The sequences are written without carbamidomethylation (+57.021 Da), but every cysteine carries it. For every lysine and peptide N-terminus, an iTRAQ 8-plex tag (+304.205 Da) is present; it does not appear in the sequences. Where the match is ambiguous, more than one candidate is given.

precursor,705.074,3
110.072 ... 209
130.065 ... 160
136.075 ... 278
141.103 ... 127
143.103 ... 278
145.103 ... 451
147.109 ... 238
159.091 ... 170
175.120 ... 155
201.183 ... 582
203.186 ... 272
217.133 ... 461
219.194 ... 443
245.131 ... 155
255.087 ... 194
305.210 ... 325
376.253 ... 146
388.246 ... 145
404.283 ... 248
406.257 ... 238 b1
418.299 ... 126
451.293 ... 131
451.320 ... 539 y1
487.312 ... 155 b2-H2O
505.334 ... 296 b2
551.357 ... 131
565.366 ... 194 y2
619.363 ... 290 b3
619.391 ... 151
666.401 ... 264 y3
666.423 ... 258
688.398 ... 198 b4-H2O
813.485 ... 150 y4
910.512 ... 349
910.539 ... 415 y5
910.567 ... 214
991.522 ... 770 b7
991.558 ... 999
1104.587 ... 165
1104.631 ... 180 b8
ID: TVNSLGDLVPFTNK
Conf.: firm, 99%
Mods: only the fixed ones
Elemental formula: C81[13C]14H157N23[15N]2O28
Bond coverage: 10 of 13
Residues the ladder does not order: S4-D7

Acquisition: In terms of species, the sample is from Arachis hypogaea. Sample details: run type: fraction series; material: shell; extract: high-pH reversed-phase peptide fraction; itraq channels: mixed treatment conditions. Enzymatic digestion was performed using trypsin. Instrument: TripleTOF 5600.